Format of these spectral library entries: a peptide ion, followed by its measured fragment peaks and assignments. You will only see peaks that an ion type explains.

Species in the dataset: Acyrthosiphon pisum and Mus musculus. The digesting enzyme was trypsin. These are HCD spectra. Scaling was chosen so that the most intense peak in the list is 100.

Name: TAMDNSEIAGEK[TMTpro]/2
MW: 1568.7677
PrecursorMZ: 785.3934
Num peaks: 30
145.097 14 a2+
173.092 18 b2+
202.083 6 internal NS
230.077 5 internal DN
247.075 6 internal MD
299.099 3 internal DNS-H2O
305.215 6 tag ion
313.114 3 internal NSE-H2O
317.109 3 internal DNS
318.112 3 internal AMD
331.125 3 internal NSE
361.117 6 internal MDN
419.159 6 b4+
448.150 4 internal MDNS
451.320 31 y1+
516.176 4 b5-NH3+
580.362 12 y2+
602.225 4 b6-H2O+
603.208 3 b6-NH3+
620.236 4 b6+
637.384 76 y3+
708.421 100 y4+
731.263 4 b7-H2O+
732.252 3 b7-NH3+
821.505 37 y5+
932.539 4 y6-H2O+
950.549 13 y6+
1037.581 10 y7+
1151.624 3 y8+
1266.650 5 y9+
Confidence in the match: 99%